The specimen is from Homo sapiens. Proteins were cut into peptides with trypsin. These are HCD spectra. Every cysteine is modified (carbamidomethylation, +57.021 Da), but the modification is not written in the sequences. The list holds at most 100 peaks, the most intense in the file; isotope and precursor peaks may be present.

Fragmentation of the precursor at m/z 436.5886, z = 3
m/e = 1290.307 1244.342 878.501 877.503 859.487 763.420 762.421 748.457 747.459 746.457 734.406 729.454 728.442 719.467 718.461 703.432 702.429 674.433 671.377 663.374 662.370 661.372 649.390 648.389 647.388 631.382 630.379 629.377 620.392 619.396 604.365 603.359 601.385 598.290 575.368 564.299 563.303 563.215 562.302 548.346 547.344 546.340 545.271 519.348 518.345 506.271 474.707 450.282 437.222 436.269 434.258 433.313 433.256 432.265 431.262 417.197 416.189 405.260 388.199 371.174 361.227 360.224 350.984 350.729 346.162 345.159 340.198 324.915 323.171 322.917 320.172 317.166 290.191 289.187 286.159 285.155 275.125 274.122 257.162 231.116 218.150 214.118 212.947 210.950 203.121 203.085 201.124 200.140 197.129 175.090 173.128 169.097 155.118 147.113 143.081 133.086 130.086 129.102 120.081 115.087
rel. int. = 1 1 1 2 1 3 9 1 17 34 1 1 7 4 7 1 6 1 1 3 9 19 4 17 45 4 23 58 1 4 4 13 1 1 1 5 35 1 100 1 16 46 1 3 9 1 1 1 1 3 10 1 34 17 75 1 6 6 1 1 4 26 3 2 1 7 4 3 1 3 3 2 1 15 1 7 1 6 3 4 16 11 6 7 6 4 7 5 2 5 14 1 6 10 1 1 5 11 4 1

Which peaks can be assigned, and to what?
147.113: y_1 +K, 218.150: y_2 +A, 289.187: y_3 +A, 360.224: y_4 +A, 431.262: y_5 +A, 562.302: y_6 +M, 661.372: y_7 +V, 762.421: y_8 +T, 320.172: b_2 +RY, 433.256: b_3 +L, 546.340: b_4 +L, 647.388: b_5 +T, 746.457: b_6 +V, 877.503: b_7 +M, 129.102: y_1-H2O, 130.086: y_1-NH3, 200.140: y_2-H2O, 201.124: y_2-NH3, 545.271: y_6-NH3, 629.377: b_5-H2O, 728.442: b_6-H2O, 859.487: b_7-H2O, 405.260: a_3, 518.345: a_4, 619.396: a_5, 718.461: a_6, 115.087: AA-CO internal, 143.081: AA internal, 175.090: MA-CO internal, 203.085: MA internal, 203.121: VM-CO internal, 214.118: AAA internal, 231.116: VM internal, 274.122: MAA internal, 285.155: AAAA internal, 345.159: MAAA internal, 275.125: MAA internal iso1, 286.159: AAAA internal iso1, 290.191: y_3 iso1, 346.162: MAAA internal iso1, 361.227: y_4 iso1, 432.265: y_5 iso1, 434.258: b_3 iso1, 519.348: a_4 iso1, 547.344: b_4 iso1, 548.346: b_4 iso2, 563.303: y_6 iso1, 630.379: b_5-H2O iso1, 631.382: b_5-H2O iso2, 648.389: b_5 iso1, 649.390: b_5 iso2, 662.370: y_7 iso1, 663.374: y_7 iso2, 719.467: a_6 iso1, 747.459: b_6 iso1, 748.457: b_6 iso2, 763.420: y_8 iso1, 878.501: b_7 iso1

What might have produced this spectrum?
  RYLLTVMAAAAK [very high]

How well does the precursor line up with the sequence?
Expected m/z 436.5883; deviation +0.6 ppm.

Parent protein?
A disintegrin and metalloproteinase with thrombospondin motifs 4 (ADAMTS4, O75173), residues 240 to 251.

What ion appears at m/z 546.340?
What appears at m/z 546.340 is b_4, namely the first 4 residues (RYLL), charge 1+.